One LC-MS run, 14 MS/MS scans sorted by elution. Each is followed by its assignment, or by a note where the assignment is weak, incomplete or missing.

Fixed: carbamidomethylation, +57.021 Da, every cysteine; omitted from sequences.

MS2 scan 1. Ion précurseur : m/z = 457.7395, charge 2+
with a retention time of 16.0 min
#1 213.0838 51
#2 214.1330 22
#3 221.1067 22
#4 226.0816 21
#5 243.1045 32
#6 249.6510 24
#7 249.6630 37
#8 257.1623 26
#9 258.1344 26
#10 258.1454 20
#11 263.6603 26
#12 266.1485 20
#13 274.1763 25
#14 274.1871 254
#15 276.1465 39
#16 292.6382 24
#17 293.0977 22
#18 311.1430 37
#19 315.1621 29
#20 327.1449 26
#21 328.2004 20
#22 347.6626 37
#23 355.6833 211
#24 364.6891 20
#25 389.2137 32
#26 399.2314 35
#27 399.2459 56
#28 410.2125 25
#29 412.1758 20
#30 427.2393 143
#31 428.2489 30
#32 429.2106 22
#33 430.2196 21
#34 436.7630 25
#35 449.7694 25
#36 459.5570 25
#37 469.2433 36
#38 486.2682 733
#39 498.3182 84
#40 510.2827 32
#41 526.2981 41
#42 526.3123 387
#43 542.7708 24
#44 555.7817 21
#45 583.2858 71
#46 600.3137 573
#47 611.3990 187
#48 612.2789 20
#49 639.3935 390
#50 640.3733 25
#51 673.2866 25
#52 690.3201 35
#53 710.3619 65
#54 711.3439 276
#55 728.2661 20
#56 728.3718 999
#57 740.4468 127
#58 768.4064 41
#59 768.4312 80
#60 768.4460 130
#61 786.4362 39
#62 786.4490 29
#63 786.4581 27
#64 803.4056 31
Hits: {"SVQNPDVR": "very strong"}
Modifications: none | Intensity explained: 55% | From protein: ATP citrate synthase (NEF87_000072, A0ABY6HJT3) | Position in protein: 496-503
Ions assigned:
y2 274.19
y3 389.21
y4 486.27
y5 600.31
y6 728.37
y6^2 364.69
b3 315.16
b4 429.21
y2-17 257.16
y4-17 469.24
y5-17 583.29
y6-18 710.36
y6-17 711.34
y6-18^2 355.68
b4-17 412.18

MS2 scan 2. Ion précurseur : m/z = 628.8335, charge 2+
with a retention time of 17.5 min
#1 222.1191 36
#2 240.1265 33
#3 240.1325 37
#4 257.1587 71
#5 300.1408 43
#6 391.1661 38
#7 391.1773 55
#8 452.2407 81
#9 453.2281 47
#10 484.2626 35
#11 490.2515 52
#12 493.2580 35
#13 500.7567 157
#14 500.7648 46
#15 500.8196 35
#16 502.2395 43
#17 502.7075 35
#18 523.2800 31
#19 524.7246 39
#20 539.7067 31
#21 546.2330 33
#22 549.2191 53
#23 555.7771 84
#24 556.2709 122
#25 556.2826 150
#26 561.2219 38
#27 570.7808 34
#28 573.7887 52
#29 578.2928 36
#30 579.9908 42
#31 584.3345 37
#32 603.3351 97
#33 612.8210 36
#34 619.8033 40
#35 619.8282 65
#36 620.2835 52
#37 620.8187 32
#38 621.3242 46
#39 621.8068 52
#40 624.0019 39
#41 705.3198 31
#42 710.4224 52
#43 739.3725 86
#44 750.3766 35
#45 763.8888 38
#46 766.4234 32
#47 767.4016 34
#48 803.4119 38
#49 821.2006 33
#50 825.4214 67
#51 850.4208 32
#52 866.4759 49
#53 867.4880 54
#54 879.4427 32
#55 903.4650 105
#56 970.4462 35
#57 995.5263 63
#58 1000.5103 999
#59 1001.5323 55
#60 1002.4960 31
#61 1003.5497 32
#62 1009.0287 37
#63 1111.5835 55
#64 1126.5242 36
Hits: {"KQPHYIVEDK": "very strong"}
Modifications: none | Intensity explained: 51% | From protein: 4Fe-4S ferredoxin-type domain-containing protein (NEF87_001208, A0ABY6HN34) | Position in protein: 614-623
Ions assigned:
y3 391.18
y4 490.25
y5 603.34
y7 903.47
y7^2 452.24
y8 1000.51
y8^2 500.76
b2 257.16
b7 866.48
b8 995.53
b9^2 555.78
y9-17^2 556.27
b2-17 240.13
p-18^2 619.83
int. PHYIVE 739.37

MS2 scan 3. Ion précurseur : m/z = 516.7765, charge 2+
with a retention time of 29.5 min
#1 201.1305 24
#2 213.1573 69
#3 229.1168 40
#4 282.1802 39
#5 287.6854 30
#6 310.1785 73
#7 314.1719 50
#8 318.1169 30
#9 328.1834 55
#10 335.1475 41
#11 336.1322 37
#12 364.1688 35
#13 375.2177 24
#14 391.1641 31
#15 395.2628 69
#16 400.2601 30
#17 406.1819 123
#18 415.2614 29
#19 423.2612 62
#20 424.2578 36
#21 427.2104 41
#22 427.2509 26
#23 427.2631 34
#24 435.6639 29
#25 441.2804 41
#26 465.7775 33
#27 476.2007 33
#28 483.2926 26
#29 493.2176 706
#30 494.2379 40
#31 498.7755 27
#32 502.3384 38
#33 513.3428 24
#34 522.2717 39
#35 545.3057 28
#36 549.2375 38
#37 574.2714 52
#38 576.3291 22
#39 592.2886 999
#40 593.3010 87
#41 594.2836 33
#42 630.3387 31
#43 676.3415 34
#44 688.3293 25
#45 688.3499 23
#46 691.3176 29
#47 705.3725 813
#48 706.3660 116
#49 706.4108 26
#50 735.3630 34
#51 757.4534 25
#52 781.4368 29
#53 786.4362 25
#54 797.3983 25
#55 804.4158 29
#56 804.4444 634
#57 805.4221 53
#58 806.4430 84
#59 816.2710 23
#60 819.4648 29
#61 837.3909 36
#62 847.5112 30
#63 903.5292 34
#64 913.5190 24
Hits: {"EVVIVSACR": "very strong"}
Modifications: only the fixed ones | Intensity explained: 68% | From protein: 3-ketoacyl-CoA thiolase (NEF87_001581, A0ABY6HP46) | Position in protein: 72-80
Ions assigned:
y2 335.15
y3 406.18
y4 493.22
y5 592.29
y6 705.37
y7 804.44
b2 229.12
b3 328.18
y2-17 318.12
y4-17 476.20
y5-18 574.27
y6-17 688.35
y7-18 786.44
b3-18 310.18
b4-18 423.26
int. VI 213.16

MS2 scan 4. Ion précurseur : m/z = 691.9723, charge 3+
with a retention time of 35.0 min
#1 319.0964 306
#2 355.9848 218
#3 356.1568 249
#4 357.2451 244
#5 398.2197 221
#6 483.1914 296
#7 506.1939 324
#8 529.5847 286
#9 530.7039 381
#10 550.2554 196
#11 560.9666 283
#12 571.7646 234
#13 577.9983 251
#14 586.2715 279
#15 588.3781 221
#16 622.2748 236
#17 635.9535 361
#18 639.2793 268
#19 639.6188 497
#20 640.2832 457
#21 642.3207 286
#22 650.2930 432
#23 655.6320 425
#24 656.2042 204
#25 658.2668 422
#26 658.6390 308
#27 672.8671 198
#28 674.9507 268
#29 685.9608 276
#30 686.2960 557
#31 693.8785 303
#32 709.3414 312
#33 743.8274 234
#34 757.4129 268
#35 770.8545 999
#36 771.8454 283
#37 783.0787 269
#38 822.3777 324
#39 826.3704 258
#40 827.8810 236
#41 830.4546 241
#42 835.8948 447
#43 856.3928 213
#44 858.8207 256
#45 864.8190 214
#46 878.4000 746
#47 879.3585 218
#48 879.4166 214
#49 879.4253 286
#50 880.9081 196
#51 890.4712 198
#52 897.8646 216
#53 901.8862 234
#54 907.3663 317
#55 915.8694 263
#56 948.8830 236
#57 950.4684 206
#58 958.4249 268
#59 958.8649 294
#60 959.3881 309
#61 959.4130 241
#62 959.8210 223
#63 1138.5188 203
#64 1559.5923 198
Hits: {"TGCSQCPIACDHLCGIPK": "strong"}
Modifications: only the fixed ones | Intensity explained: 27% | From protein: Tungsten-containing aldehyde ferredoxin oxidoreductase (NEF87_000184, A0ABY6HK49) | Position in protein: 286-303
Ions assigned:
y3 357.25
y9^2 550.26
y11^2 642.32
y13^2 770.85
y15^2 878.40
y16^2 958.42
y16^3 639.28
b16^2 915.87
y14-17^2 826.37
b16-17^2 907.37
p-18^3 685.96
p-17^3 686.30
y16^3 M+1 639.62

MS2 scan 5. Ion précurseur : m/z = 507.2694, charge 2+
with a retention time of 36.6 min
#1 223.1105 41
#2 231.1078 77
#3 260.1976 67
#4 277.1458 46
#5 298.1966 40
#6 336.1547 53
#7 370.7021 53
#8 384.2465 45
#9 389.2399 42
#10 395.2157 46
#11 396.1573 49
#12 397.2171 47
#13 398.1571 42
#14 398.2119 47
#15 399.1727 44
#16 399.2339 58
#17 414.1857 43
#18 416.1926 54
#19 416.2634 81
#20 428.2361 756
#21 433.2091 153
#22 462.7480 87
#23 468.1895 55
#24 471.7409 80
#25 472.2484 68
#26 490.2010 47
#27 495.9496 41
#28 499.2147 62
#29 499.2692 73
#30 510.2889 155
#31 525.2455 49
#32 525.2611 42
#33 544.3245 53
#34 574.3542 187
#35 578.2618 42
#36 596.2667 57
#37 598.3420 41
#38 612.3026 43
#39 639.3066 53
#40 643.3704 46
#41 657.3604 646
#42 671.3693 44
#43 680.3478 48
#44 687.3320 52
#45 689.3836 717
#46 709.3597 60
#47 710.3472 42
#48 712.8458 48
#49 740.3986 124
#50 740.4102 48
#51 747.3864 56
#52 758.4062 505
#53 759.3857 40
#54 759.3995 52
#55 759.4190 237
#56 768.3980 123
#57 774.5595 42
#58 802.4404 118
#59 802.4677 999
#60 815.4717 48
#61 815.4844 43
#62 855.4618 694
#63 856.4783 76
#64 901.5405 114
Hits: {"ASPTFSYLK": "very strong"}
Modifications: none | Intensity explained: 44% | From protein: TIGR00266 family protein (NEF87_002052, A0ABY6HQK7) | Position in protein: 14-22
Ions assigned:
y2 260.20
y4 510.29
y5 657.36
y6 758.41
y7 855.46
y7^2 428.24
y8^2 471.74
y6-18 740.40
y6-18^2 370.70
y8-18^2 462.75
int. TFS 336.15
int. SPTF 433.21
int. TFSY 499.21
int. PTFSY 596.27
int. PTFSYL 709.36

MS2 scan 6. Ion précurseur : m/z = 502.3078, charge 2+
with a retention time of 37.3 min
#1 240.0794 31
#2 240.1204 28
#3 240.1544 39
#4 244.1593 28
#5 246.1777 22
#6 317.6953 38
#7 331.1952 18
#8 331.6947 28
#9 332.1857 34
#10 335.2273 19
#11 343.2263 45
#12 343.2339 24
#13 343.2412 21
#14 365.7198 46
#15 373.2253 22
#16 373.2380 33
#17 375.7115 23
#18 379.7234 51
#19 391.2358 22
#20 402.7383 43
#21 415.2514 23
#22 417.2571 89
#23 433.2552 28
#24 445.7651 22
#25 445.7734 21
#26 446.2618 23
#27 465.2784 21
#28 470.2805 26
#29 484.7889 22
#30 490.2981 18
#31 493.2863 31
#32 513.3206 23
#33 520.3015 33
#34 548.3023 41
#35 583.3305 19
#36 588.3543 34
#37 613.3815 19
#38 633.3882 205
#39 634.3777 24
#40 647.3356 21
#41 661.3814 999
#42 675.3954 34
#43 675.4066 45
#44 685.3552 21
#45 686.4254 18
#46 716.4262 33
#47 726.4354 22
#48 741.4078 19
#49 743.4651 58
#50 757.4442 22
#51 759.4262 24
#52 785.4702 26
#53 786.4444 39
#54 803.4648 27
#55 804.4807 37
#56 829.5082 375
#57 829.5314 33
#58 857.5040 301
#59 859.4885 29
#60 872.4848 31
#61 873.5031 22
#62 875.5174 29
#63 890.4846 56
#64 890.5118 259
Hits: {"LFRPFPVK": "very strong"}
Modifications: none | Intensity explained: 64% | From protein: Ketoisovalerate oxidoreductase subunit VorA (NEF87_002289, A0ABY6HU73) | Position in protein: 310-317
Ions assigned:
y2 246.18
y3 343.23
y4 490.30
y6 743.47
y7 890.51
y7^2 445.77
b3 417.26
b5 661.38
b5^2 331.20
b6^2 379.72
b7 857.50
y6-17 726.44
y7-17 873.50
b6-17 741.41
a5 633.39
a7 829.51

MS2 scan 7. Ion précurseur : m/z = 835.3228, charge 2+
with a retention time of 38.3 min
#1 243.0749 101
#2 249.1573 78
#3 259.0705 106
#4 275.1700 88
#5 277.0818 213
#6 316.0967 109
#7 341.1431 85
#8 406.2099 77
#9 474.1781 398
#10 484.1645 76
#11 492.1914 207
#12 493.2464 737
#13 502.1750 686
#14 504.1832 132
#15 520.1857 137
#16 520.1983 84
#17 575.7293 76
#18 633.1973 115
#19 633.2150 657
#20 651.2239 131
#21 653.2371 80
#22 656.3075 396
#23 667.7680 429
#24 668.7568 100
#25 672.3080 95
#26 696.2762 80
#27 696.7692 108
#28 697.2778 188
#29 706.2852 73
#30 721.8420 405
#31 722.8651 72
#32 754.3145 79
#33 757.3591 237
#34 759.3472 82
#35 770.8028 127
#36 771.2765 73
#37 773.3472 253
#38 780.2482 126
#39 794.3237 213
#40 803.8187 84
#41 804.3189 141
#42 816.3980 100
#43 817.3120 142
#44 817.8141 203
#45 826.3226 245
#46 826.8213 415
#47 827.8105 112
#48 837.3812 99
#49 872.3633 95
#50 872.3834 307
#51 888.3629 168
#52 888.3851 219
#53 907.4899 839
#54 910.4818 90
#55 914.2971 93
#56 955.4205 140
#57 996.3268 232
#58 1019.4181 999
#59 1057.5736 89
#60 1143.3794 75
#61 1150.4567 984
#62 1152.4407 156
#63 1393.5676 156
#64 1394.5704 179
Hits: {"EM[+15.9949]GWMM[+15.9949]DTYSMQK": "very strong"}
Modifications: oxidation on M2 and oxidation on M6 | Intensity explained: 57% | From protein: Glutamate dehydrogenase (NEF87_004432, A0ABY6HZ48) | Position in protein: 153-165
Ions assigned:
y2 275.17
y3 406.21
y4 493.25
y5 656.31
y6 757.36
y7 872.38
y8 1019.42
y9 1150.46
y9^2 575.73
y11 1393.57
y11^2 697.28
y12^2 770.80
b2 277.08
b4 520.19
b5 651.22
y8-64 955.42
b2-18 259.07
b3-18 316.10
b4-18 502.18
b5-18 633.22
b6-18 780.25
b8-18 996.33
a4 492.19
p-18^2 826.32
p-17^2 826.82
y11 M+1 1394.57

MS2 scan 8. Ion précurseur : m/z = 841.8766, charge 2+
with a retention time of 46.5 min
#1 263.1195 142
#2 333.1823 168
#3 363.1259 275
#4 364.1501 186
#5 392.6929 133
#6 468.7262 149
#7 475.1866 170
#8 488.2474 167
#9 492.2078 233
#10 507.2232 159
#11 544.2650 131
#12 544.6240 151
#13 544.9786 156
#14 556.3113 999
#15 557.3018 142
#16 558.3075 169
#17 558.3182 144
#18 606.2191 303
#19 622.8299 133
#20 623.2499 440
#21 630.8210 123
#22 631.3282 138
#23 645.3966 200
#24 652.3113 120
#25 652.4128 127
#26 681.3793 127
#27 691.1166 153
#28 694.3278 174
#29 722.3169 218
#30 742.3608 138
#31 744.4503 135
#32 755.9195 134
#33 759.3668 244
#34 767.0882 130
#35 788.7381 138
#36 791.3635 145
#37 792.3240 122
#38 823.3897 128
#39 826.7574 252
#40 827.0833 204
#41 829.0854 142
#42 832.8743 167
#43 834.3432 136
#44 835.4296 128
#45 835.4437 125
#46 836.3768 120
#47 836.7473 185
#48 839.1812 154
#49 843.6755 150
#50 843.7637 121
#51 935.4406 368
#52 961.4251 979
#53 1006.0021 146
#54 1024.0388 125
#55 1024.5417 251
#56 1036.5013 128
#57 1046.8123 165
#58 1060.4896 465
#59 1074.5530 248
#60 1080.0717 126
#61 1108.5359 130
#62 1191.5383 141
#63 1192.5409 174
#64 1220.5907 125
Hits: {"TNFEMVSDPEEAWK": "strong"}
Modifications: none | Intensity explained: 30% | From protein: Ribosome maturation protein SDO1 (NEF87_002552, A0ABY6HV81) | Position in protein: 27-40
Ions assigned:
y6 759.37
y8 961.43
y9 1060.49
y10 1191.54
b4 492.21
b5 623.25
b6 722.32
b4-17 475.19
b5-17 606.22
b7-17 792.32
p-18^2 832.87
int. FEMV 507.22
y10 M+1 1192.54

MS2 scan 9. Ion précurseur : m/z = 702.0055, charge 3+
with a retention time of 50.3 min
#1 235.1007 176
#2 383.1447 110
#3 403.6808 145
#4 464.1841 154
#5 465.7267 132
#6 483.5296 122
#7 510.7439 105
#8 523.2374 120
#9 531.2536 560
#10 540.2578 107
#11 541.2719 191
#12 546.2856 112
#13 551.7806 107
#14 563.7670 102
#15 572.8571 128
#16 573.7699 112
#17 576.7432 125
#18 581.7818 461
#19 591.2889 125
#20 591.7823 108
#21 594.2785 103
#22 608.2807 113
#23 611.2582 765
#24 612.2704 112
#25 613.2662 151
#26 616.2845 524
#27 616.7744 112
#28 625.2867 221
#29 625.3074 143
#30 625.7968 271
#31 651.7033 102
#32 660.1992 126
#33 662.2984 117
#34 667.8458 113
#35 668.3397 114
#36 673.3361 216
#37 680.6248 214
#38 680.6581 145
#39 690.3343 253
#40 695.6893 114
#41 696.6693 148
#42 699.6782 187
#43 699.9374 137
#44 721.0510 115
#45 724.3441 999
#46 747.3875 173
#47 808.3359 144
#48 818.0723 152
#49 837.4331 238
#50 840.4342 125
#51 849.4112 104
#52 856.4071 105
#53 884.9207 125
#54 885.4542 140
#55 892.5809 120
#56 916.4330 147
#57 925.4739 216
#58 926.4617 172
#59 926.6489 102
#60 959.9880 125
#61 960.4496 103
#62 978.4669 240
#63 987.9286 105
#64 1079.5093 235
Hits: {"NQGHLADLETTSLLFECR": "strong"}
Modifications: only the fixed ones | Intensity explained: 40% | From protein: Chemotaxis protein CheA (NEF87_000981, A0ABY6HMG2) | Position in protein: 78-95
Ions assigned:
y3 464.18
y4 611.26
y5 724.34
y6 837.43
b8 849.41
b9 978.47
b10 1079.51
b10^2 540.26
b14^2 747.39
b16^2 885.45
b9-18 960.45
b10-18^2 531.25
b11-18^2 581.78
b12-18^2 625.29
b12-17^2 625.80

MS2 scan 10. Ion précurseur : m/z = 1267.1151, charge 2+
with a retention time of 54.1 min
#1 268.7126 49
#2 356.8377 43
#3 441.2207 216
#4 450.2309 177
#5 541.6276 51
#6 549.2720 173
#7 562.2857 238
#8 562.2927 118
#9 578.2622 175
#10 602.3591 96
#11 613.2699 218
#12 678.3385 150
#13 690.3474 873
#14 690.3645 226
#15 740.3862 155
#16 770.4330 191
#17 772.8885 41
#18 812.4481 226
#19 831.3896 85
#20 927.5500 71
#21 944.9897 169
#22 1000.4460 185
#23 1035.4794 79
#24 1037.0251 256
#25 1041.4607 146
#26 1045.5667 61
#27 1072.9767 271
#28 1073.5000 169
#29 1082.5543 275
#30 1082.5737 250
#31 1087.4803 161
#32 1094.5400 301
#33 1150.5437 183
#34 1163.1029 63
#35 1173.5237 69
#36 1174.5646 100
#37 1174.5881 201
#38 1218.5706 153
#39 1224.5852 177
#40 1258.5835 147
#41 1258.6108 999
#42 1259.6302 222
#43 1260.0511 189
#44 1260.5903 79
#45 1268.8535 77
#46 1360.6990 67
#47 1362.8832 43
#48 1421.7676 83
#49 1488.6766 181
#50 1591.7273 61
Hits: {"YAIDVQPGDDVSVEGSEVANDLIK": "strong"}
Modifications: none | Intensity explained: 32% | From protein: Aminopeptidase (NEF87_000897, A0ABY6HM77) | Position in protein: 15-38
Ions assigned:
y5 602.36
y10 1045.57
y11 1174.59
y13 1360.70
b5 562.29
b6 690.35
b11 1173.52
b12 1260.59
b14 1488.68
p-17^2 1258.61

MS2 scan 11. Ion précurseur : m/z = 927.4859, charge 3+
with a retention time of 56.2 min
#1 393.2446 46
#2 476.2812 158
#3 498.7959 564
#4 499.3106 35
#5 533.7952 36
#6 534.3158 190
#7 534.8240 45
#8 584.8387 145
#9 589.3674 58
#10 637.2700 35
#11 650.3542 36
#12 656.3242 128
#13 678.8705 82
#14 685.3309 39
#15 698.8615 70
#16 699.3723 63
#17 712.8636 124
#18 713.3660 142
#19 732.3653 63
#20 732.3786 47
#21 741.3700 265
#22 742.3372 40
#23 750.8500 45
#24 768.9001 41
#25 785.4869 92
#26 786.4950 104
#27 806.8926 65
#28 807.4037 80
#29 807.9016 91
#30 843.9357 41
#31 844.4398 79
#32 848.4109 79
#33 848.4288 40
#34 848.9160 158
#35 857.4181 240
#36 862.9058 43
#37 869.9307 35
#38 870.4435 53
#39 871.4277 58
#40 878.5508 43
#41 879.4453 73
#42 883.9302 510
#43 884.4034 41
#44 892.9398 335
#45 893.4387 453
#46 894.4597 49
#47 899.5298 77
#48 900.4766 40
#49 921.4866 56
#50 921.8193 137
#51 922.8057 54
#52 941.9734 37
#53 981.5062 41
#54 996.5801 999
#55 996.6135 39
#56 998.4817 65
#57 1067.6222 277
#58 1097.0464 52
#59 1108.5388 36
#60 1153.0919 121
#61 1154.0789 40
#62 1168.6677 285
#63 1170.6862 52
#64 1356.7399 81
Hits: {"LSHVIQDTSLCGLGMTAPNPVLSTLR": "very strong"}
Modifications: only the fixed ones | Intensity explained: 81% | From protein: 4Fe-4S ferredoxin-type domain-containing protein (NEF87_001208, A0ABY6HN34) | Position in protein: 536-561
Ions assigned:
y4 476.28
y5 589.37
y7 785.49
y7^2 393.24
y8 899.53
y9 996.58
y9^2 498.80
y10 1067.62
y10^2 534.32
y11 1168.67
y11^2 584.84
y12^2 650.35
y13 1356.74
y13^2 678.87
y16^2 843.94
y17^2 900.48
b8 894.46
b9 981.51
b12^2 656.32
b13^2 712.86
b14^2 741.37
b15^2 806.89
b16^2 857.42
b17^2 892.94
b19^2 998.48
b22^2 1153.09
b14-18^2 732.37
b16-18^2 848.41
b16-17^2 848.92
b17-18^2 883.93
p-18^3 921.49
p-17^3 921.82
b13^2 M+1 713.37
y16^2 M+1 844.44
b17^2 M+1 893.44

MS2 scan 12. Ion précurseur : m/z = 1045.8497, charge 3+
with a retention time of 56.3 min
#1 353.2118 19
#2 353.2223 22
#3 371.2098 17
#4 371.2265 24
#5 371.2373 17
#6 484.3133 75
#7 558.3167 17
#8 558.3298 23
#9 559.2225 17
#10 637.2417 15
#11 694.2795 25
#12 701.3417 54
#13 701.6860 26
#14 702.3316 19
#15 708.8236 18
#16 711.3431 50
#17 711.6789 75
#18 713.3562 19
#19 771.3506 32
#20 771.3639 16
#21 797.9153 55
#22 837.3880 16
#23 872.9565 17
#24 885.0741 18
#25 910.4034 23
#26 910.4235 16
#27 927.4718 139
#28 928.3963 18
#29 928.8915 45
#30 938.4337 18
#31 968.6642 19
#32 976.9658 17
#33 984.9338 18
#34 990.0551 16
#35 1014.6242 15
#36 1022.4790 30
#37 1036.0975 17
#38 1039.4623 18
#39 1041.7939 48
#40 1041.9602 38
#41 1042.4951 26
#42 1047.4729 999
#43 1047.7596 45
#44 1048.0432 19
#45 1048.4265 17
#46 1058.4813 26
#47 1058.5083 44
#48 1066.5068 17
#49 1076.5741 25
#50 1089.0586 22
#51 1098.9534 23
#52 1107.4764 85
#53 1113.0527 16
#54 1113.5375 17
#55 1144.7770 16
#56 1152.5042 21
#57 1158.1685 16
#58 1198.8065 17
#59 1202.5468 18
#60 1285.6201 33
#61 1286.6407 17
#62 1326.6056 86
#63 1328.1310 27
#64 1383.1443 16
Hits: {"GISLLPLSEHGYQQAPYEEITQEEFEK": "weak"}
Ions assigned:
y7 910.42
y12^2 771.35
y22^2 1326.61
y23^2 1383.14
b4 371.23
b5 484.31
b15^2 797.92
b20^2 1113.54
b4-18 353.22

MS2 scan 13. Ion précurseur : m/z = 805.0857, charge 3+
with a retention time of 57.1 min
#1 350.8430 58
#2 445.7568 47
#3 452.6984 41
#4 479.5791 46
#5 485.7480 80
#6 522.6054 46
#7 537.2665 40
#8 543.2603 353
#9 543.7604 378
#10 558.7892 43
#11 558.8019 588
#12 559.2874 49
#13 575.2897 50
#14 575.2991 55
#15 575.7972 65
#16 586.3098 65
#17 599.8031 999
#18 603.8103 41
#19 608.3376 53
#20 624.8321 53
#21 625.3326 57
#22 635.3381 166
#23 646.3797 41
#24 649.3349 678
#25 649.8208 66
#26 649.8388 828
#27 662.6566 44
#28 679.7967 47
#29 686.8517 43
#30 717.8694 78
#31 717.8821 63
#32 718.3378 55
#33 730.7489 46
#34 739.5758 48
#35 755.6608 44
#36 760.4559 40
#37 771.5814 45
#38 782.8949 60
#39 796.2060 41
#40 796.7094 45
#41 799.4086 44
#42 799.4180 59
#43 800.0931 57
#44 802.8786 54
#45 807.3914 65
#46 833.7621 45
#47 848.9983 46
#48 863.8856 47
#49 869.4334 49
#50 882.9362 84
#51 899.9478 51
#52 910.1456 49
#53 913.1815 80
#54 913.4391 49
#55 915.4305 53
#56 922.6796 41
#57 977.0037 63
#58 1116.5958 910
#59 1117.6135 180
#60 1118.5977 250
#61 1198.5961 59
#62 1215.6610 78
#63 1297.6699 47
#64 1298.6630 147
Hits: {"RLGGHTGGAYDIVPEMLIADSLK": "strong"}
Modifications: none | Intensity explained: 63% | From protein: 1-deoxy-D-xylulose-5-phosphate synthase (NEF87_004248, A0ABY6HWR4) | Position in protein: 56-78
Ions assigned:
y6 646.38
y8^2 445.76
y10 1116.60
y10^2 558.80
y11 1215.66
y11^2 608.34
b10^2 485.75
b11^2 543.26
b12 1198.60
b12^2 599.80
b13 1297.67
b13^2 649.33
p-17^3 799.42
b11^2 M+1 543.76
b13^2 M+1 649.84

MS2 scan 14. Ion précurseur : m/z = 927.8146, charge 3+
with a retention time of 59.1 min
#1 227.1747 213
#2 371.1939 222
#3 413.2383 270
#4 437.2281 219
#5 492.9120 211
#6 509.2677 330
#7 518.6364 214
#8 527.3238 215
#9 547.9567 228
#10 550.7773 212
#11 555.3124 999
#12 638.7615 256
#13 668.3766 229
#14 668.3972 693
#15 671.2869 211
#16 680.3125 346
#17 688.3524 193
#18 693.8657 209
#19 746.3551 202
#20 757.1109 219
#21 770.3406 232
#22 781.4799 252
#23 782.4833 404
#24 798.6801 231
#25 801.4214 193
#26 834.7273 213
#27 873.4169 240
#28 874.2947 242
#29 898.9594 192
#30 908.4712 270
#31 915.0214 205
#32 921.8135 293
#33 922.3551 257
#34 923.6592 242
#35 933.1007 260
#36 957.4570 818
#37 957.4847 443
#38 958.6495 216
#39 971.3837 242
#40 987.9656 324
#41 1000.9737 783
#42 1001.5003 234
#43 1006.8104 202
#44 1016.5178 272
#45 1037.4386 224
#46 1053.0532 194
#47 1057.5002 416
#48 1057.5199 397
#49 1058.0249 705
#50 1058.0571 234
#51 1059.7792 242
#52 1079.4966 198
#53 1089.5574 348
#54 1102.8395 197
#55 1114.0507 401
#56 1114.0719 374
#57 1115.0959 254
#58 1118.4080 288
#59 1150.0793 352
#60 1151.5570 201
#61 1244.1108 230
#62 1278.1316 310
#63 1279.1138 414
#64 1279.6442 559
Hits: {"ILADAAILSGNYPEVSAFPSFGTERR": "weak"}
Ions assigned:
y17^2 957.46
y18^2 1000.97
y19^2 1057.52
y20^2 1114.05
y24^2 1278.13
b2 227.17
b4 413.24
b6 555.31
b7 668.40
b8 781.48
p-18^3 921.81
int. LADA 371.19
y19^2 M+1 1058.02

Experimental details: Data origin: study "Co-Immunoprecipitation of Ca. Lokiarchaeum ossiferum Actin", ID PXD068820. This sample is of Candidatus Lokiarchaeum ossiferum origin. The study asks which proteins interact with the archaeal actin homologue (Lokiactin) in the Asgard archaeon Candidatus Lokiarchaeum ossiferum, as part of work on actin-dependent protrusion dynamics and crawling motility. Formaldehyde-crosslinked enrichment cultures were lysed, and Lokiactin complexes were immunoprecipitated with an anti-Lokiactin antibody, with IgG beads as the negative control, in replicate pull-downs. Conditions of this sample: material: formaldehyde-crosslinked cell lysate; treatment: IgG beads (control); extract: immunoprecipitation, on-bead digest. Protein digestion was performed with trypsin. The mass spectrometer was timsTOF HT.